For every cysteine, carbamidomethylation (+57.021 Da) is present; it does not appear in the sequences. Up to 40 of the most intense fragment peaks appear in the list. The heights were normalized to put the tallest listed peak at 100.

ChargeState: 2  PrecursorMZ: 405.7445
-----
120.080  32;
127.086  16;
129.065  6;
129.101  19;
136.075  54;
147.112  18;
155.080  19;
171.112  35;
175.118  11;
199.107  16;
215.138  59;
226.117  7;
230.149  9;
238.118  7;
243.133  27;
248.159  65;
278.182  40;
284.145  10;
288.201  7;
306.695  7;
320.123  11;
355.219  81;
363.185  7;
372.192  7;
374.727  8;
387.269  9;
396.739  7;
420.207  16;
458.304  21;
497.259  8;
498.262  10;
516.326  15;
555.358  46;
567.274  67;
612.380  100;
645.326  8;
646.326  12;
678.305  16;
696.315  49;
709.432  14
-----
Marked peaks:
175.118 y1
288.201 y2
387.269 y3
458.304 y4
555.358 y5
278.182 y5^2
612.380 y6
306.695 y6^2
709.432 y7
355.219 y7^2
199.107 b2
238.118 b3-H2O
171.112 a2
396.739 p-H2O^2
127.086 int. PG-CO
155.080 int. PG
226.117 int. GPA
Proposed peptides:
* TPGPAVIR | almost certain
Modifications: none | Error: -1.8 ppm | Intensity explained: 45% | Bonds covered: 7 of 7 | Organism: Caenorhabditis elegans | Observed mass: 809.474 Da

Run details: Sample: Caenorhabditis elegans. Conditions of this sample: material: embryos; treatment: heat stress (26 °C); extract: GFP-Trap immunoprecipitation. The proteins underwent trypsin digestion. Instrument: Orbitrap Exploris 480, HCD.